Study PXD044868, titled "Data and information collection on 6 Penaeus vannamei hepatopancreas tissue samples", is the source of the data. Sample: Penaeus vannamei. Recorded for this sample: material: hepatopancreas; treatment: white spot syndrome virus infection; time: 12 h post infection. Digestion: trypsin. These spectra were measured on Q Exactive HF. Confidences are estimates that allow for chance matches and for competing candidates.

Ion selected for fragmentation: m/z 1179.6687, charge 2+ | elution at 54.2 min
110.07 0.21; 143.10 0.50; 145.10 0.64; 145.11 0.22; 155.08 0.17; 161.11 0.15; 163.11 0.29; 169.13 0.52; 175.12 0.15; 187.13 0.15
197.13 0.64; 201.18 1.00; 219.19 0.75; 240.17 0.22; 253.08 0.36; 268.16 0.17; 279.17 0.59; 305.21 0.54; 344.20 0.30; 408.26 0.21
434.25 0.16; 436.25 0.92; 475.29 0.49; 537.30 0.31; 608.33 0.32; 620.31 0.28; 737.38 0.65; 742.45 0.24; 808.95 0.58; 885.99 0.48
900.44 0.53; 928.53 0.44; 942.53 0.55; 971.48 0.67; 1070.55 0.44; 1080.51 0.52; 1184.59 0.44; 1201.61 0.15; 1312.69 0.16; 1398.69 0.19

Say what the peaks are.
436.25: b1
971.48: b6
737.38: b4
197.13: internal PV
279.17: y2
808.95: b9(2+)
942.53: b12(2+)
305.21: whole tag
900.44: b5
169.13: internal PV-28
475.29: y4
885.99: b11(2+)
1070.55: b7
1184.59: b8
608.33: b3
537.30: b2
344.20: internal PVF
742.45: y7
408.26: a1
268.16: internal PGI
155.08: internal PG

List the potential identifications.
[iTRAQ8plex]-MTAEYAVNK[iTRAQ8plex]PGIPVFL (confidence 0.99)

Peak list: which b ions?
b1, b2, b3, b4, b5, b6, b7, b8, b9, b11 and b12.